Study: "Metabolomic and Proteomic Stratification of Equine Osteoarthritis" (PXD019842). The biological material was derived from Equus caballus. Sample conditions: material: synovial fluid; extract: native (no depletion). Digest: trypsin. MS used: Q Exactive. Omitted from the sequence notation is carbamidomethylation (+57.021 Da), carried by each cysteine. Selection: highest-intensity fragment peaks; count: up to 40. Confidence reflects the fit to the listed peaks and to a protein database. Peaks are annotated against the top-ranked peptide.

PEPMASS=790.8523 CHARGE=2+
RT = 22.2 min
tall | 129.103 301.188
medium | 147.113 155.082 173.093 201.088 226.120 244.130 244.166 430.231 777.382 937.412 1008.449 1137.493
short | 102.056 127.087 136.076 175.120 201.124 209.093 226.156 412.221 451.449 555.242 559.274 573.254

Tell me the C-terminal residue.
K, lysine.

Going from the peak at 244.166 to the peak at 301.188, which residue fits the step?
Gap 57.022: glycine (G), residue mass 57.021.

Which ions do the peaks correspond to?
147.113  y1
244.166  y2
301.188  y3
430.231  y4
559.274  y5
777.382  y7
937.412  y8
1008.449  y9
1137.493  y10
201.088  b2
573.254  b5
129.103  y1-H2O
226.156  y2-H2O
412.221  y4-H2O
555.242  b5-H2O
173.093  a2
127.087  internal GP-CO
155.082  internal GP
244.130  internal DK
102.056  imm E

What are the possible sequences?
* AEDKEACFAEEGPK	0.99

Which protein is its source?
Albumin (ALB, A0A3Q2I2E9), residues 621 to 634.

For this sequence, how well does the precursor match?
Calc. m/z 790.8485, error +4.8 ppm.

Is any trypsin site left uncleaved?
Missed sites: 1, after K4.

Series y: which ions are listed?
y1, y2, y3, y4, y5, y7, y8, y9 and y10.